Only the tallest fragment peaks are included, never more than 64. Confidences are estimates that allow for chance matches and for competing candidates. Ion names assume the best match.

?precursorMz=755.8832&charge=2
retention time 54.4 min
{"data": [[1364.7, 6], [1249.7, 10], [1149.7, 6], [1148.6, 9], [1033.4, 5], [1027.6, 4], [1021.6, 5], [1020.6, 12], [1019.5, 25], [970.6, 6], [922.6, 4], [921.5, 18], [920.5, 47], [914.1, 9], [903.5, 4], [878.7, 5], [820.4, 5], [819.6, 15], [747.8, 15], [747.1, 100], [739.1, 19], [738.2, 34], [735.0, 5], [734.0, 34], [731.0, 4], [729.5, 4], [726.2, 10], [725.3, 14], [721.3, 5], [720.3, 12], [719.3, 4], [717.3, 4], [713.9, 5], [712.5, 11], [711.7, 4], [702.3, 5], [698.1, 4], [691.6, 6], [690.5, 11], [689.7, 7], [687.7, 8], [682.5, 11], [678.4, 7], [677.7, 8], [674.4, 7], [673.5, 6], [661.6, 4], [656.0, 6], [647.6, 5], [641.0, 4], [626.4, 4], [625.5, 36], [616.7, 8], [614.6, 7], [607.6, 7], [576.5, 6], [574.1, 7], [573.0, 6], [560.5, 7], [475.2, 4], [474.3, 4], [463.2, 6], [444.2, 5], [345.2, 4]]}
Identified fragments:
463.2: y3 +MK(+57.02)K
576.5: y4 +L
690.5: y5 +N
819.6: y6 +E
920.5: y7 +T
1019.5: y8 +V
1148.6: y9 +E
1249.7: y10 +T
625.5: y10++
682.5: y11++ +N
1364.7: b11
903.5: y7-NH3
345.2: b3-H2O
474.3: b4-H2O
475.2: b4-NH3
674.4: b6-H2O
747.1: precursor-H2O++
747.8: precursor-NH3++
691.6: y5 isotope
820.4: y6 isotope
921.5: y7 isotope
1020.6: y8 isotope
1149.7: y9 isotope
Possible identities: {"FNTEVTENLMK(+57.02)K": "40%", "FNTEVTENLM(+57.02)KK": "35%"}
Too few site-determining ions to place the modification firmly.
Measured neutral mass: 1509.752 Da

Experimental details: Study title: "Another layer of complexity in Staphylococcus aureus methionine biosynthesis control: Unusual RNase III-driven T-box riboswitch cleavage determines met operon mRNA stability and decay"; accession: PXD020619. The sample under study is from Staphylococcus aureus subsp. aureus str. Newman. The sample: strain: Newman; material: cells; medium: chemically defined medium without methionine; treatment: methionine addition after methionine deprivation; dose: 10 mM methionine; time: 240 min after methionine addition; method: Orbitrap Elite, label-free. The peptides result from digestion with trypsin. MS2 fragmentation method: CID. Fragment tolerance: 0.5 m/z.